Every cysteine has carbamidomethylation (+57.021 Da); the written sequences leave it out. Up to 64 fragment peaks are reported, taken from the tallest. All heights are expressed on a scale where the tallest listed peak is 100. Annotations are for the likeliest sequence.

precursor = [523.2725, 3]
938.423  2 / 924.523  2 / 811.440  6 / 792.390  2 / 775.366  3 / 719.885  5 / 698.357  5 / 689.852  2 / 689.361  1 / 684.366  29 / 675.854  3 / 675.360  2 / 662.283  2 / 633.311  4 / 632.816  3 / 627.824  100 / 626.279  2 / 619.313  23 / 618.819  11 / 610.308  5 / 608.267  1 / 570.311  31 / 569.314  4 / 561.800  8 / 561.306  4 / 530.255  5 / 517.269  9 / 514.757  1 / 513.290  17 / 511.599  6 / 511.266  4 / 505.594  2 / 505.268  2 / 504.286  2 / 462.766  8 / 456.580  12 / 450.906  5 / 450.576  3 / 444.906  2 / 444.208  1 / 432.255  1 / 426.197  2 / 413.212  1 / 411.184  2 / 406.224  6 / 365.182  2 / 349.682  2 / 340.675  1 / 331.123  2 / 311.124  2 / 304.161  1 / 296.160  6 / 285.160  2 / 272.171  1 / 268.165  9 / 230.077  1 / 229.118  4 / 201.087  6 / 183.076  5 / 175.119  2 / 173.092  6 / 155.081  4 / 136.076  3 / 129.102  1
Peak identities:
- 173.092: a2
- 175.119: y1
- 183.076: b2-H2O
- 201.087: b2
- 229.118: ID internal
- 230.077: DN internal
- 285.160: y4^2
- 296.160: b3-H2O
- 304.161: y2
- 331.123: DNT internal
- 340.675: y5-H2O^2
- 349.682: y5^2
- 406.224: y6^2
- 411.184: b4-H2O
- 432.255: y3
- 444.208: IDNT internal
- 456.580: y11^3
- 462.766: y7^2
- 504.286: y8-H2O^2
- 513.290: y8^2
- 517.269: precursor-H2O^3
- 561.306: y9-H2O^2
- 561.800: y9-NH3^2
- 569.314: y4
- 570.311: y9^2
- 618.819: y10-H2O^2
- 619.313: y10-NH3^2
- 626.279: b6-H2O
- 627.824: y10^2
- 675.360: y11-H2O^2
- 675.854: y11-NH3^2
- 684.366: y11^2
- 698.357: y5
- 719.885: y12^2
- 811.440: y6
- 924.523: y7
Peptide call: EAIDNTLLEHKER [99%]
Mods: none | Formula: C66H110N20O24 | Mass error: -2.9 ppm | Intensity explained: 80% | Cleavages seen: 12 of 12 | Neutral mass: 1566.796 Da | Order not fixed by the main ion series: none

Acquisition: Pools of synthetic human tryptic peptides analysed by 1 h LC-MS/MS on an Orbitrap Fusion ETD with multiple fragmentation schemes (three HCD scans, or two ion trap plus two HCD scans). Conditions of this sample: run type: standard. The fragmentation method was HCD. Material: synthetic peptides.